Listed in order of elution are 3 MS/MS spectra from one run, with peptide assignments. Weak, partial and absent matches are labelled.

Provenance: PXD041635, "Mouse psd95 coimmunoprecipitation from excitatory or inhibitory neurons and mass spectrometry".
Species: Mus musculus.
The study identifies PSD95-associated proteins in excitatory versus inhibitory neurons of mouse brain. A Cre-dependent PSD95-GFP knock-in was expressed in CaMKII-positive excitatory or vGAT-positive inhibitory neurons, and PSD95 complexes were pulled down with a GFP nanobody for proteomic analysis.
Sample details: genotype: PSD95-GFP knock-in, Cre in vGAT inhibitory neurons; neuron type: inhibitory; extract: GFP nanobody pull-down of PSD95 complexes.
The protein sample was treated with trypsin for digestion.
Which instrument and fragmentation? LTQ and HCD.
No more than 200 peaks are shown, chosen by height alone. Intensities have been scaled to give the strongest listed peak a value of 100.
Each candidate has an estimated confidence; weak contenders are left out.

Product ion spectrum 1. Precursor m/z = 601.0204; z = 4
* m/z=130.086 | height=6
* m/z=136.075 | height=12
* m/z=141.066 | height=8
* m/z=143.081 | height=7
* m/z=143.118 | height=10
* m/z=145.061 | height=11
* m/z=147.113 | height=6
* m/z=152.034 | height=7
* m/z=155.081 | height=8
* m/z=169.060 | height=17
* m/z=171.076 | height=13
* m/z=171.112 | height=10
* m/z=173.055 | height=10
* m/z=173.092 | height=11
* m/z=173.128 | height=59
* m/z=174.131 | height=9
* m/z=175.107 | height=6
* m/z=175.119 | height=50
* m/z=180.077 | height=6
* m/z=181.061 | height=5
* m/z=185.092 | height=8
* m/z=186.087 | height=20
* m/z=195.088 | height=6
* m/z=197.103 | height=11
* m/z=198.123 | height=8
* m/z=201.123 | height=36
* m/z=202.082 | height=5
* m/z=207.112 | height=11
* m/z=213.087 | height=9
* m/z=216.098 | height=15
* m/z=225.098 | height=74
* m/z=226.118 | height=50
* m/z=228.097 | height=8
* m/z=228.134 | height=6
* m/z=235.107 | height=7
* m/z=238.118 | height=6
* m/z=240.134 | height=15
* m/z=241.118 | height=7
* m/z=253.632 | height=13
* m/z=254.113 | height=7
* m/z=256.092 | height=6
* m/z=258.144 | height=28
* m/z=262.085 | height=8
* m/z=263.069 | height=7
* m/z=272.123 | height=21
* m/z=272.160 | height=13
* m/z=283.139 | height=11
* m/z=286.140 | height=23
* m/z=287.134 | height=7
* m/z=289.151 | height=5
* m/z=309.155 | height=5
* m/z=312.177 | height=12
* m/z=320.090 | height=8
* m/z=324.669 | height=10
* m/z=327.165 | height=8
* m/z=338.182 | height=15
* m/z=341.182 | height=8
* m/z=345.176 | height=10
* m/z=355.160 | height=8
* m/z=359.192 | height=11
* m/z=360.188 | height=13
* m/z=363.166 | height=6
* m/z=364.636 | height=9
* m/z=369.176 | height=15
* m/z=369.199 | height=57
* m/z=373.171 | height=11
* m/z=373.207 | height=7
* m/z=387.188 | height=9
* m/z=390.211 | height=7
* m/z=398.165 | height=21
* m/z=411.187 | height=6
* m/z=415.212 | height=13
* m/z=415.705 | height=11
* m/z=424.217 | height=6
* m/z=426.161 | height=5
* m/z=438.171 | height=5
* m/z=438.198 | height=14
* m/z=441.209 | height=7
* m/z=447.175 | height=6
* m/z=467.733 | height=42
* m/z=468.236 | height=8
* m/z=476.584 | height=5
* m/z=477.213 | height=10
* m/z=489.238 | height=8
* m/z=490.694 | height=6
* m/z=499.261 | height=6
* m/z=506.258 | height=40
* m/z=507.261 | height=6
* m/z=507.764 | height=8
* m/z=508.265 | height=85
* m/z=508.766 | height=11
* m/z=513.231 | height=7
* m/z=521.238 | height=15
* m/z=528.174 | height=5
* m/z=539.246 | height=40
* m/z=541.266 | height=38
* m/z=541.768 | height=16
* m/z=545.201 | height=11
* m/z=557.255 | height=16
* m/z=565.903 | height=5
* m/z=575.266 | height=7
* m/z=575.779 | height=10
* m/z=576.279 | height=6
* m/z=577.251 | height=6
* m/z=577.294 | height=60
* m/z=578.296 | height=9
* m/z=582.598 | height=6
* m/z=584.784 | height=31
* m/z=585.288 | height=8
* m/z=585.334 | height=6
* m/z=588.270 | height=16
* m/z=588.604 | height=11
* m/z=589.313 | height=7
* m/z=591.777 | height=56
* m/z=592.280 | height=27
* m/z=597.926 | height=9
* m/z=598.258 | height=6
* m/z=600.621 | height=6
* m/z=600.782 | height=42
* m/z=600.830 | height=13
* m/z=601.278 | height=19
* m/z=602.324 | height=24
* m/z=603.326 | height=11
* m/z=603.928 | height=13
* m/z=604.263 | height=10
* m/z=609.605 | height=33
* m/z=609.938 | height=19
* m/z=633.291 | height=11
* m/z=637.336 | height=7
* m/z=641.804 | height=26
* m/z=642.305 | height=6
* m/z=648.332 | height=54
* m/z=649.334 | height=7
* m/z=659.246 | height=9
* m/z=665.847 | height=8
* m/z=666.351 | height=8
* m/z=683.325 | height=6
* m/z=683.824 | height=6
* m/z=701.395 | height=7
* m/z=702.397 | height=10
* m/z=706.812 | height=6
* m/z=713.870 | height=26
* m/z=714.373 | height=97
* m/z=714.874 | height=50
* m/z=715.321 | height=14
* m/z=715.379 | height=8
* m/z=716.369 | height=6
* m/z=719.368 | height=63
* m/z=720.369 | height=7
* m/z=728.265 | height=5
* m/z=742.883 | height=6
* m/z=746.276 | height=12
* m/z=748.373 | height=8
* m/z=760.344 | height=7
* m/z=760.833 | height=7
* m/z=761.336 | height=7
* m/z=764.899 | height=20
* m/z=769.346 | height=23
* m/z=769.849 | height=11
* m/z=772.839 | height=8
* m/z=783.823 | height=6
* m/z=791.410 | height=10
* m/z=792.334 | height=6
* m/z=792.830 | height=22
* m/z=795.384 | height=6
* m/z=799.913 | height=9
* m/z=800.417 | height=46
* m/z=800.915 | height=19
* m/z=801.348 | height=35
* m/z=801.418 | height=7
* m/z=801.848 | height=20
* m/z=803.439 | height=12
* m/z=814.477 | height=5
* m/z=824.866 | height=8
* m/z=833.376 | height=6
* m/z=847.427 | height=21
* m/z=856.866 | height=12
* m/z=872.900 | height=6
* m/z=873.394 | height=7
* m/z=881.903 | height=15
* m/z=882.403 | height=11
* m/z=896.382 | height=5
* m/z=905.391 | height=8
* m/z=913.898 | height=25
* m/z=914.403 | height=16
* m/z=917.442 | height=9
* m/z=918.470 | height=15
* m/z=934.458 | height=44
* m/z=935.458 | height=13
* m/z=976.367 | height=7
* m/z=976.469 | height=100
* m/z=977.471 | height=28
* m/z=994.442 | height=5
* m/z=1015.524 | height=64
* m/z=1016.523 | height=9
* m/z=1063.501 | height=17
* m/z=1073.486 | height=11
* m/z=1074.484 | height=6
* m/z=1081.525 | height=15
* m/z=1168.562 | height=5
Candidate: N(deam)GISTTPQGDM(ox)NSFSQAAAHGHR, probability 98%
Modifications: deamidation on N1 and oxidation on M11
Chemical formula: C97H149N33O37S
Mass error: +0.5 ppm
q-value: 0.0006
Fragment matches: y1 (175.12), y2 (312.18), y3 (369.20), y4 (506.26), y4^2+ (253.63), y5 (577.29), y5^2+ (289.15), y6 (648.33), y6^2+ (324.67), y7 (719.37), y7^2+ (360.19), y8 (847.43), y8^2+ (424.22), y9 (934.46), y9^2+ (467.73), y10 (1081.53), y10^2+ (541.27), y11 (1168.56), y11^2+ (584.78), y12^2+ (641.80), y13^2+ (715.32), y13^3+ (477.21), y14^2+ (772.84), y15^2+ (801.35), y16^3+ (577.25), y17^2+ (913.90), y17^3+ (609.61), b2 (173.06), b3 (286.14), b4 (373.17), b6 (575.27), y8-17^2+ (415.71), y11-18^2+ (575.78), y12-17^2+ (633.29), y13-64^2+ (683.33), y13-17^2+ (706.81), y15-64^2+ (769.35), y15-18^2+ (792.33), y15-17^2+ (792.83), y16-17^2+ (856.87), y17-64^2+ (881.90), y17-17^2+ (905.39), b4-18 (355.16), b6-18 (557.26), a2 (145.06), a3 (258.14), a4 (345.18), AA internal (143.08), GI-28 internal (143.12), GI internal (171.11), IS-28 internal (173.13), QG internal (186.09), HG internal (195.09), PQ-28 internal (198.12), IS internal (201.12), NS internal (202.08), SF-28 internal (207.11), SQ internal (216.10), PQ internal (226.12), SF internal (235.11), M(ox)N internal (262.09), DM(ox) internal (263.07), PQG internal (283.14), SQA internal (287.13), TPQ-18 internal (309.16), GDM(ox) internal (320.09), TPQ internal (327.17), GIST internal (359.19), FSQ internal (363.17), STTP internal (387.19), PQGD internal (398.17), PQGDM(ox) internal (545.20), PQGDM(ox)N internal (659.25), IS-28 internal iso1 (174.13), y9^2+ iso1 (468.24), y4 iso1 (507.26), y10^2+ iso1 (541.77), y11-18^2+ iso1 (576.28), y5 iso1 (578.30), y11^2+ iso1 (585.29), y17^3+ iso1 (609.94), y12^2+ iso1 (642.31), y6 iso1 (649.33), y13-64^2+ iso1 (683.82), y7 iso1 (720.37), y15-64^2+ iso1 (769.85), y15^2+ iso1 (801.85), y17-64^2+ iso1 (882.40), y17^2+ iso1 (914.40), y9 iso1 (935.46)

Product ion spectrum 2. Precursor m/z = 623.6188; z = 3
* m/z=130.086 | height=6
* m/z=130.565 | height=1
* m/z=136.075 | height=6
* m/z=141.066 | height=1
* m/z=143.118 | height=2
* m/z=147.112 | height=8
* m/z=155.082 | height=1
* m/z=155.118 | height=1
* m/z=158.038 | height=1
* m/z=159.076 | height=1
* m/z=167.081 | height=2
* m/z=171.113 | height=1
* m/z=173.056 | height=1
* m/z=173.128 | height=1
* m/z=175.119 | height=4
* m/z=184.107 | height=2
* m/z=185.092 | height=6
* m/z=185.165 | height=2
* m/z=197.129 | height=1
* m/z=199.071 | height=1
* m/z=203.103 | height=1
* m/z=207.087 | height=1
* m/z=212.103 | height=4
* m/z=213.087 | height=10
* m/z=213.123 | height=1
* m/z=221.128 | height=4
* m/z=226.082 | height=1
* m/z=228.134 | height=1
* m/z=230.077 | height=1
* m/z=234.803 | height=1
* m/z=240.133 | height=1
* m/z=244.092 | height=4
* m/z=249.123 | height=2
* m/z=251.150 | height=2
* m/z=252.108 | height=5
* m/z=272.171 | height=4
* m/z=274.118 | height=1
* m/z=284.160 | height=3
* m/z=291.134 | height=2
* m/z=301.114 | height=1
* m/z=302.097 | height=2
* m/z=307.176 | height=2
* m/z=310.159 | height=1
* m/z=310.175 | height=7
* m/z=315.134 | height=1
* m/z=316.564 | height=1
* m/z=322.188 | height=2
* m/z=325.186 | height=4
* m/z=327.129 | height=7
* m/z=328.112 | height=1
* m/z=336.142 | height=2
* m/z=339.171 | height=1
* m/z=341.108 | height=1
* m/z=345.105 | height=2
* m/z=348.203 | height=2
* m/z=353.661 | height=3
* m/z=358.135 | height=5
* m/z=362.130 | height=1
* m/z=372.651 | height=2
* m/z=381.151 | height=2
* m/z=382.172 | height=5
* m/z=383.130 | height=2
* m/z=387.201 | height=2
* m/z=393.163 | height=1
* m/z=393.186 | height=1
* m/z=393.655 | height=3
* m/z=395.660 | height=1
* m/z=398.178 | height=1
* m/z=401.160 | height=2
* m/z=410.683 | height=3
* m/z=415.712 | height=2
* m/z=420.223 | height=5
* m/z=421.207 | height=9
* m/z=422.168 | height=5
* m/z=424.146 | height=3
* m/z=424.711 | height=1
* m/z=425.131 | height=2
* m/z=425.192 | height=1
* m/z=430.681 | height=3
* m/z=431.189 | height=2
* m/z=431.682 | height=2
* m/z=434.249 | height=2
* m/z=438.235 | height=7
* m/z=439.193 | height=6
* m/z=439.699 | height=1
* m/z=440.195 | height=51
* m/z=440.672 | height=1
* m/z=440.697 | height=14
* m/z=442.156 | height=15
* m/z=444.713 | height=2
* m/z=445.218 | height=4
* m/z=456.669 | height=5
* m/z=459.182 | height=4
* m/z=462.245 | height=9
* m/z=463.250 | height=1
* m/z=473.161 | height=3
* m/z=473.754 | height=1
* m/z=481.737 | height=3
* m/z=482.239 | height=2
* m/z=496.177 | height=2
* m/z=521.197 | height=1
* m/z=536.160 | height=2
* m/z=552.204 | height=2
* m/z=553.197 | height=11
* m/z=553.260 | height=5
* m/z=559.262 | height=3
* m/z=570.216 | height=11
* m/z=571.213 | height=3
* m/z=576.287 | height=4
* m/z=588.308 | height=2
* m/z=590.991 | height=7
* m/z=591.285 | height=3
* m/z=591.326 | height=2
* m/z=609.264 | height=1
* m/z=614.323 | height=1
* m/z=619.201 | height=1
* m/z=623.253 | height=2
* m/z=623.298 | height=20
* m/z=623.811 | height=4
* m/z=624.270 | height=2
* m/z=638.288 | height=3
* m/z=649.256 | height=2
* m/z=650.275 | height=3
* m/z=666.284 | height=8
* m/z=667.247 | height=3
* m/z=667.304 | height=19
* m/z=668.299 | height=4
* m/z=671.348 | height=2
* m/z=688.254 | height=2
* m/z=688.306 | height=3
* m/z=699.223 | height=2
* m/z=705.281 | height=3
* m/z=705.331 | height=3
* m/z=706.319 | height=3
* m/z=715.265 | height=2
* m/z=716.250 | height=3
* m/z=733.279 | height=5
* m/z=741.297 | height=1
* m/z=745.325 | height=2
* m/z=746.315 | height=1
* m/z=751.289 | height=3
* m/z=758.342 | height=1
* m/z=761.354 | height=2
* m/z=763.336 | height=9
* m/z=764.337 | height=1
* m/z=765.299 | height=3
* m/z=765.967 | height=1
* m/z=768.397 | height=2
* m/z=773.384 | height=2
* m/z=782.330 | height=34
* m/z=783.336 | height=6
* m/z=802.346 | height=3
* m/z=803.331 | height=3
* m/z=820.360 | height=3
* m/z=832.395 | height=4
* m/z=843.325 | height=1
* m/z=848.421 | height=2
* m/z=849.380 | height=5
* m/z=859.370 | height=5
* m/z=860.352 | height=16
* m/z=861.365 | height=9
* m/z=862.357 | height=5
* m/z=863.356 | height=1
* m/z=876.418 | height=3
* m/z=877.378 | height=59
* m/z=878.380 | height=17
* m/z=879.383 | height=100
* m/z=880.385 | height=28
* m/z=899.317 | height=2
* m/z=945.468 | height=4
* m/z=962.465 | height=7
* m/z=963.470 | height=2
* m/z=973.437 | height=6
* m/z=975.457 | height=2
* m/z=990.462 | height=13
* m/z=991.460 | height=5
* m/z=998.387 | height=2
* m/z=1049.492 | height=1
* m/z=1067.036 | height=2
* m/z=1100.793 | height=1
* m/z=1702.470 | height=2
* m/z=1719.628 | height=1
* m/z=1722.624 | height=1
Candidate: NPLHNEDGLPN(deam)NDQYK, probability 95%
Modifications: deamidation on N11
Chemical formula: C79H117N23O30
Mass error: +0.5 ppm
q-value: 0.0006
Fragment matches: y1 (147.11), y2 (310.18), y3 (438.24), y4 (553.26), y5 (667.30), y6 (782.33), y7 (879.38), y7^2+ (440.20), y9 (1049.49), b2 (212.10), b3 (325.19), b4 (462.25), b5 (576.29), b6 (705.33), b7 (820.36), b7^2+ (410.68), b8 (877.38), b8^2+ (439.19), b9 (990.46), y1-17 (130.09), y3-18 (420.22), y3-17 (421.21), y5-17 (650.28), y6-17 (765.30), y7-17 (862.36), y7-18^2+ (431.19), b3-18 (307.18), b4-17 (445.22), b5-17 (559.26), b6-17 (688.31), b7-18 (802.35), b7-17 (803.33), b8-18 (859.37), b8-17 (860.35), b8-17^2+ (430.68), b9-17 (973.44), a2 (184.11), a4 (434.25), a8 (849.38), a9 (962.47), GL-28 internal (143.12), GL internal (171.11), DG internal (173.06), PN(deam)-28 internal (185.09), PN(deam) internal (213.09), NE-18 internal (226.08), N(deam)N internal (230.08), NE internal (244.09), LH internal (251.15), HN internal (252.11), EDG internal (302.10), PN(deam)N internal (327.13), N(deam)ND internal (345.11), PLH internal (348.20), NDQ internal (358.14), HNE internal (381.15), PN(deam)ND internal (442.16), N(deam)NDQ internal (473.16), HNED internal (496.18), NDQY internal (521.20), PN(deam)NDQ internal (570.22), PLHNE internal (591.29), PLHNED internal (706.32), PN(deam)NDQY internal (733.28), Imm-Y (136.08), b8^2+ iso1 (439.70), y7^2+ iso1 (440.70), b4 iso1 (463.25), y6 iso1 (783.34), y7-17 iso1 (863.36), b8 iso1 (878.38), y7 iso1 (880.39), a9 iso1 (963.47), b9 iso1 (991.46)

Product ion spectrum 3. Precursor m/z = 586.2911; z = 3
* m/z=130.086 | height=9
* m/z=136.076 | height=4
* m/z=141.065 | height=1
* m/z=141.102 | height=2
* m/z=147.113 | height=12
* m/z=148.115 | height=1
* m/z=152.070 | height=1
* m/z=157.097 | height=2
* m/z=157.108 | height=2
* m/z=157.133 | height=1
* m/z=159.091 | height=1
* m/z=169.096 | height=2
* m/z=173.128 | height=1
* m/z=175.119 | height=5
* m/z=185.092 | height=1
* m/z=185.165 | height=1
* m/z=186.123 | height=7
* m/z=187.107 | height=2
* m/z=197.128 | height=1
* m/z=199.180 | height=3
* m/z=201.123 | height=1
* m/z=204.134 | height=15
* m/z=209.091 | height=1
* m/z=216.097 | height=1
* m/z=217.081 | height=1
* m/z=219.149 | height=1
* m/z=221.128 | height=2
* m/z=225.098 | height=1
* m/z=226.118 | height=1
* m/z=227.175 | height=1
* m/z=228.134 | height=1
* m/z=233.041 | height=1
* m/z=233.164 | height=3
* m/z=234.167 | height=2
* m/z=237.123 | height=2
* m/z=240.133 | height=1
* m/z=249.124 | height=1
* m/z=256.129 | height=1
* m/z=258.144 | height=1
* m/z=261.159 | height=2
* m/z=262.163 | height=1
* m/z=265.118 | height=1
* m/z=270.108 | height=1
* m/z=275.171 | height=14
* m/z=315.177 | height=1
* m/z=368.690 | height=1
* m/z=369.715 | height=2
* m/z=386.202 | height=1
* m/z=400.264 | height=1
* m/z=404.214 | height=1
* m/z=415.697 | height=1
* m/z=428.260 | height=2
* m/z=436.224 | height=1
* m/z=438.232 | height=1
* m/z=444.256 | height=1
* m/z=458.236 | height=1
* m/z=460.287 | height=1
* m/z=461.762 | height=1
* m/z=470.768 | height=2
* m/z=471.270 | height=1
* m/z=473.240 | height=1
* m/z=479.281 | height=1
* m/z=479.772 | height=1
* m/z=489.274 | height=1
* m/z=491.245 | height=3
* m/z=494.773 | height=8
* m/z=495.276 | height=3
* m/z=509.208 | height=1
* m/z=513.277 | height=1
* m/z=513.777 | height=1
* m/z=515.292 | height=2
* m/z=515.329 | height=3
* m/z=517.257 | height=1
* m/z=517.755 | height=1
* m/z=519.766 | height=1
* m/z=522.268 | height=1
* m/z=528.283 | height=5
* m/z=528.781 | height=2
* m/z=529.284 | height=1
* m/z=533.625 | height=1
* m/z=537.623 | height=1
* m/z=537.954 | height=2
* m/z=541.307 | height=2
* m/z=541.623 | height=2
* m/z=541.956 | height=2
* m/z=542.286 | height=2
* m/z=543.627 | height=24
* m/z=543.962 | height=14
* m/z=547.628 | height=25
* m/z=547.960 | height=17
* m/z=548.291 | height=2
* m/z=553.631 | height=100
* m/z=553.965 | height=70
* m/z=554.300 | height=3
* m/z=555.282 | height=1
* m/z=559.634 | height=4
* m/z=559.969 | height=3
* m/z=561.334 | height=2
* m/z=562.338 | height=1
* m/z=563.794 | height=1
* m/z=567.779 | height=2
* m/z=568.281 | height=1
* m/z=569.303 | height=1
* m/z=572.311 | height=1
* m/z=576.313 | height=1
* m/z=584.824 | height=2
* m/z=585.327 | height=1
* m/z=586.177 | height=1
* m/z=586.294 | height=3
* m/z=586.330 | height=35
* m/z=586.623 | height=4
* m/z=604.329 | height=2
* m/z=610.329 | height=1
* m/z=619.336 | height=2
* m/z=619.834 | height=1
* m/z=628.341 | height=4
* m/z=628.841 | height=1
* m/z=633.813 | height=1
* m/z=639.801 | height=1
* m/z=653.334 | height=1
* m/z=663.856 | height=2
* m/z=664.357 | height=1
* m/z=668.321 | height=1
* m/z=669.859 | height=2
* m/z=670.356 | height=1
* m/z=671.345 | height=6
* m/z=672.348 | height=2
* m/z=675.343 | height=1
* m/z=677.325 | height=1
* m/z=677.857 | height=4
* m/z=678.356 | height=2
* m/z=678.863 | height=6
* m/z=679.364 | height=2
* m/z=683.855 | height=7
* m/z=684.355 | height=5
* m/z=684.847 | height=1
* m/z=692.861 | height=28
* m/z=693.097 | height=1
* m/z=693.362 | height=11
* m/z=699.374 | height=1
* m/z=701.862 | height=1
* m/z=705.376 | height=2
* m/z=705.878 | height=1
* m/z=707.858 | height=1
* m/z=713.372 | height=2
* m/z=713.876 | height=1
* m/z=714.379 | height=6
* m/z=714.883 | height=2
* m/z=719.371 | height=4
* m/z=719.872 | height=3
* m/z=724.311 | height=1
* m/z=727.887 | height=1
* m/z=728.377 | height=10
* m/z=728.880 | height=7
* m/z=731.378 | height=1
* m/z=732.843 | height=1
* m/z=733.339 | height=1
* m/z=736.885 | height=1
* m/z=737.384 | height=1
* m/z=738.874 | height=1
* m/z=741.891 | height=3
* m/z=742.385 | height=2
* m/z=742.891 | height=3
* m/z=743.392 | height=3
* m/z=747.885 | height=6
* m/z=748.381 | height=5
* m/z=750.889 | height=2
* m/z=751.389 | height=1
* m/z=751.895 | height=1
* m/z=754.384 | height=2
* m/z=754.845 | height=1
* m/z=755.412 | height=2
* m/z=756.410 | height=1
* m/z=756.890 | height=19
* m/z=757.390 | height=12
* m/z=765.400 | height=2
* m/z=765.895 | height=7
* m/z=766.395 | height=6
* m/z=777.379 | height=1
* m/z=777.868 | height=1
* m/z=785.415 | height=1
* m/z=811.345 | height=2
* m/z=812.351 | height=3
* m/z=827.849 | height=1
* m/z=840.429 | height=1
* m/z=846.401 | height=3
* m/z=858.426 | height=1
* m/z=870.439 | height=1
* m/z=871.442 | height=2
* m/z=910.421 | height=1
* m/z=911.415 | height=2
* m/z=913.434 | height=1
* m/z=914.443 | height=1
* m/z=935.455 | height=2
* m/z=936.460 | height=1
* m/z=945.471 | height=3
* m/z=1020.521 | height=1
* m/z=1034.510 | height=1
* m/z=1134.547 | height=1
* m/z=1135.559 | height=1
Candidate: RSALSSS(ph)LRDLSEAGK, probability 50%; else RSALSS(ph)SLRDLSEAGK, probability 35%; else RSALS(ph)SSLRDLSEAGK, probability 10%
The fragments leave the site open.
Fragment matches under the best match: y1 (147.11), y2 (204.13), y3 (275.17), y4 (404.21), y5 (491.25), y6 (604.33), y8^2+ (438.23), y9^2+ (494.77), b3 (315.18), b4 (428.26), b5 (515.29), b11^2+ (633.81), b12^2+ (677.33), y1-17 (130.09), y2-18 (186.12), y2-17 (187.11), y3-17 (258.14), y4-18 (386.20), y5-18^2+ (237.12), y8-17 (858.43), b7-98 (671.35), b9-98^2+ (470.77), b10-98^2+ (528.28), b12-98^2+ (628.34), b12-18^2+ (668.32), b13-98^2+ (692.86), b13-18^2+ (732.84), b14-98^2+ (728.38), b15-98^2+ (756.89), a4 (400.26), precursor-98^3+ (553.63), precursor^3+ (586.29), LS-28 internal (173.13), LS internal (201.12), SE internal (217.08), y1 iso1 (148.12), b9-98^2+ iso1 (471.27), y9^2+ iso1 (495.28), b10-98^2+ iso1 (528.78), b10-98^2+ iso2 (529.28), precursor-98^3+ iso1 (553.97), precursor-98^3+ iso2 (554.30), precursor^3+ iso1 (586.62), b12-98^2+ iso1 (628.84), b7-98 iso1 (672.35), b13-98^2+ iso1 (693.36), b14-98^2+ iso1 (728.88), b13-18^2+ iso1 (733.34), b15-98^2+ iso1 (757.39)